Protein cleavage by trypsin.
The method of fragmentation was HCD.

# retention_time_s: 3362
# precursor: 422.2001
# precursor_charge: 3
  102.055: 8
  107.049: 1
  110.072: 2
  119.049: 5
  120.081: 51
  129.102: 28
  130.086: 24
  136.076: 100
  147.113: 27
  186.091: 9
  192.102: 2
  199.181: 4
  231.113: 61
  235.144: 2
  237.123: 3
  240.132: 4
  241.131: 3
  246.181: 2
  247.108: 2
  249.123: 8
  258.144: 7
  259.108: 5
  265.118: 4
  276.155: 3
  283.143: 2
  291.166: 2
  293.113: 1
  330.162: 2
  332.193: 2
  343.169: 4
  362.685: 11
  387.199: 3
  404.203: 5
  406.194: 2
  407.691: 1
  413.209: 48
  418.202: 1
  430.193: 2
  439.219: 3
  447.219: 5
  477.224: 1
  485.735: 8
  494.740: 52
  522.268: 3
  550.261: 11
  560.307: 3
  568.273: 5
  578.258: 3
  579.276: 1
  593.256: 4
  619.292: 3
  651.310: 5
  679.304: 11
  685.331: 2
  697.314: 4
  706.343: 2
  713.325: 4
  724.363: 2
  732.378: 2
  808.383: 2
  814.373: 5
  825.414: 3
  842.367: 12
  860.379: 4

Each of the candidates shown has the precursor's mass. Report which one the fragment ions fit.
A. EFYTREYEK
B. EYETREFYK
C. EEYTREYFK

Candidate A, EFYTREYEK. The matched b and y ions number 9 for A, 4 for B and 3 for C.

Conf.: very strong, 99%
Peaks accounted for: 102.055 = a1; 120.081 = Imm-F; 129.102 = y1-H2O; 130.086 = y1-NH3; 136.076 = Imm-Y; 147.113 = y1; 237.123 = internal YT-CO; 247.108 = internal YT-H2O; 249.123 = a2; 258.144 = y2-H2O; 259.108 = b2-H2O; 265.118 = internal YT; 276.155 = y2; 293.113 = internal EY; 330.162 = y7 3+; 362.685 = y5 2+; 387.199 = internal TRE; 404.203 = y6-H2O 2+; 413.209 = y6 2+; 439.219 = y3; 485.735 = y7-H2O 2+; 494.740 = y7 2+; 550.261 = internal YTRE; 568.273 = y8 2+; 578.258 = internal REYE; 724.363 = y5; 808.383 = y6-NH3; 825.414 = y6